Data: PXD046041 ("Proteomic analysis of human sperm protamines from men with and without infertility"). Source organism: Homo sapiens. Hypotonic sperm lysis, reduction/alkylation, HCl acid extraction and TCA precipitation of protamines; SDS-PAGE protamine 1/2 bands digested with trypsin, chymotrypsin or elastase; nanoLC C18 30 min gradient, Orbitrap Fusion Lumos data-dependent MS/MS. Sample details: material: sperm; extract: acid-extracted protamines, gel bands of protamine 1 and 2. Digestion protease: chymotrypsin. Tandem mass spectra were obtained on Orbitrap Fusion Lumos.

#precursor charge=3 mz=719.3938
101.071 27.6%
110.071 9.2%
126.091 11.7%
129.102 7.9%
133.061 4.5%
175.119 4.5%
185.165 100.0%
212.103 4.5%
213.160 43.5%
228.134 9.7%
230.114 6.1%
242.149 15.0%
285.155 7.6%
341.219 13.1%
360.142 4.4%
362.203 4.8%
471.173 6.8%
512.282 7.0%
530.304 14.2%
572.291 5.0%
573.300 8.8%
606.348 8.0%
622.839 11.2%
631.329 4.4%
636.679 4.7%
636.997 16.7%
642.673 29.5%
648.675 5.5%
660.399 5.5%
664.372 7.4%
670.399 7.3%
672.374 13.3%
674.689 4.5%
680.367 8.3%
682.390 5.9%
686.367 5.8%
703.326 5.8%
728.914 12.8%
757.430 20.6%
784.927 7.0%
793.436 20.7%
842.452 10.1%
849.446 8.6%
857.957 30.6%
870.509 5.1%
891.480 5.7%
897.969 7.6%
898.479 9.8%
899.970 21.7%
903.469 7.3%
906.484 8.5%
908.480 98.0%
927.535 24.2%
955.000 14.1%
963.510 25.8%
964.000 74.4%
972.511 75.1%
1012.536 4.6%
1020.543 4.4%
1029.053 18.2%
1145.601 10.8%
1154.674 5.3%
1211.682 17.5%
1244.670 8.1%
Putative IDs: {"VLQTEELVVNKQQRETKN": "confident"}
PTMs: none; Formula: C91H158N28O32; Theoretical neutral mass: 2155.1597 Da; Intensity explained: 68%; Bond coverage: 12 of 17; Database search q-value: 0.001; Protein match: Semenogelin-2 (SEMG2, Q02383); Taxon: Homo sapiens; Measured neutral mass: 2155.160 Da; Stretches of unproven order: N10-K11, Q12-E15, T16-K17
Annotated peaks: 185.17 a2, 908.48 y15^2, 972.51 y16^2, 964.00 y16-NH3^2, 213.16 b2, 857.96 y14^2, 101.07 imm. Q, 963.51 y16-H2O^2, 899.97 y15-NH3^2, 793.44 y13^2, 1029.05 y17^2, 242.15 int. LQ, 672.37 y11^2, 341.22 b3, 728.91 y12^2, 622.84 y10^2, 1145.60 y9, 573.30 y9^2, 849.45 y14-NH3^2, 1244.67 y10, 903.47 y7, 784.93 y13-NH3^2, 230.11 int. QT, 686.37 y17^3, 648.68 y16^3, 362.20 y3, 133.06 y1, 212.10 int. QT-H2O, 1020.54 y17-NH3^2, 360.14 int. TEE